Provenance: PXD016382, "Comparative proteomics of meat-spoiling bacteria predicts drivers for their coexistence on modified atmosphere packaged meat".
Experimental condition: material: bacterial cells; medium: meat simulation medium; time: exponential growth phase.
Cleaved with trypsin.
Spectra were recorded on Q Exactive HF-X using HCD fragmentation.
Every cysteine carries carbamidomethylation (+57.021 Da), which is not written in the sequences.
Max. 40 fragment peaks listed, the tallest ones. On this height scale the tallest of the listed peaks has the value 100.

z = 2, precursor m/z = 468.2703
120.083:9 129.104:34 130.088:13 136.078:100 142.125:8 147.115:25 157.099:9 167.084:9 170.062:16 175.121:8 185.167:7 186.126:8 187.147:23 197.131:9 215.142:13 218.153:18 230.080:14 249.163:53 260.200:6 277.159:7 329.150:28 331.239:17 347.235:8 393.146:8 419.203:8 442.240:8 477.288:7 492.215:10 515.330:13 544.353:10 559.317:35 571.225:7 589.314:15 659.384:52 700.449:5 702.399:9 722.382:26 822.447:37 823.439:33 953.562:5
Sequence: LYDNVIAK
Match confidence: firm, 99%
Mods: none
Theoretical neutral mass: 934.5124 Da
Precursor mass error: +14.6 ppm
Share of listed intensity explained: 58%
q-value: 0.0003
From protein: Glyoxalase (BTBSAS_50137, A0A1D2KG62)
Organism: Brochothrix thermosphacta
Neutral mass: 934.526 Da
Peak identities:
136.08 immonium Y
249.16 a2
659.38 y6
822.45 y7
129.10 y1-H2O
329.15 internal-DNV
147.12 y1
218.15 y2
331.24 y3
230.08 internal-DN
130.09 y1-NH3
544.35 y5
492.22 internal-YDNV
393.15 internal-YDN
277.16 b2